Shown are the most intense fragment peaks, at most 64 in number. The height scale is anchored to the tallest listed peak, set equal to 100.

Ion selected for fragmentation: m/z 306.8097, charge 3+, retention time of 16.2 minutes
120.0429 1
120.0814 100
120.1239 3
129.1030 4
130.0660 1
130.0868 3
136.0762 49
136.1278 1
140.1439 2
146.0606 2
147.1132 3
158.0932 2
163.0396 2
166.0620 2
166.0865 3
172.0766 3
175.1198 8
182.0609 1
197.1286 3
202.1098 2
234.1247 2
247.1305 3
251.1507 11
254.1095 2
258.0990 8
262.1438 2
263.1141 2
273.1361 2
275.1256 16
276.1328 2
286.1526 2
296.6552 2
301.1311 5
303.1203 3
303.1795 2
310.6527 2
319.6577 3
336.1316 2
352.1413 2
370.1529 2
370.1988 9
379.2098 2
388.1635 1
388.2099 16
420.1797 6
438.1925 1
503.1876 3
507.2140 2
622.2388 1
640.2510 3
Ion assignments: 120.0814 (immonium F); 136.0762 (immonium Y); 166.0865 (y1+); 247.1305 (int. HH-CO); 251.1507 (b2+); 275.1256 (int. HH); 301.1311 (precursor-NH3+++); 310.6527 (b5-H2O++); 319.6577 (b5++); 370.1529 (int. HYS-H2O); 370.1988 (b3-H2O+); 388.1635 (int. HYS); 388.2099 (b3+); 503.1876 (int. HYSD)
Rank 1: LHHYSDF - 75%; something unlisted - 25%
Measured neutral mass: 917.407 Da

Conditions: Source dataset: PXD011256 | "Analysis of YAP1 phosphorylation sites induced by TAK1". The sample was prepared from Homo sapiens. Conditions of this sample: strain: HEK293T; material: cells; genotype: Flag-YAP with HA-TAK1 kinase-dead overexpression; extract: anti-Flag immunoprecipitate (YAP). The enzyme used for digestion was trypsin. The instrument in this experiment was LTQ Orbitrap Elite; ions were fragmented by HCD.